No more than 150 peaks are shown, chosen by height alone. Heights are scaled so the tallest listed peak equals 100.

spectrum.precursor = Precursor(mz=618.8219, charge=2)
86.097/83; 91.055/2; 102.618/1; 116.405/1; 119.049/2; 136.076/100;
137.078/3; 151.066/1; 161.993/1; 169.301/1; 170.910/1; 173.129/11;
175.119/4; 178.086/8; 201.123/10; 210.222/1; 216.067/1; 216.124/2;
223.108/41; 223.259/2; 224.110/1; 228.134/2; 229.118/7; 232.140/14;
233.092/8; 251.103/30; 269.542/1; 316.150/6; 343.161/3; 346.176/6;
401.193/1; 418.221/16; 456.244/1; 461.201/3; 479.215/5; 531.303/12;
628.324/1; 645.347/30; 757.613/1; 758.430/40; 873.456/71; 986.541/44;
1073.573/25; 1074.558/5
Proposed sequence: YSIDLNLWGR - 0.99
Modifications: none
Backbone bonds with an ion: 9 of 9
Protein match: Argininosuccinate synthase (argG, A0A060HL48)
Location: 180-189
Organism: Nitrososphaera viennensis
Stretches of unproven order: none
Assignments:
immonium L/I	86.097
immonium Y	136.076
immonium Y iso1	137.078
int(SI-CO)	173.129
y1	175.119
int(SI)	201.123
a2	223.108
a2 iso1	224.110
int(LN)	228.134
int(ID)	229.118
y2	232.140
b2-H2O	233.092
b2	251.103
int(SID)	316.150
int(DLN)	343.161
b3-H2O	346.176
y3-NH3	401.193
y3	418.221
int(IDLN)	456.244
b4-H2O	461.201
b4	479.215
y4	531.303
y5-NH3	628.324
y5	645.347
y6	758.430
y7	873.456
y8	986.541
y9	1073.573

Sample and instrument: The sample comes from Nitrososphaera viennensis EN76. Sample conditions: strain: EN76; material: cells; treatment: copper limitation (TETA chelator); time: 13 days; extract: TRIzol protein extract. The protein sample was treated with trypsin for digestion. Run on Q Exactive Plus. Note that fragments of known charge are reported as if singly charged.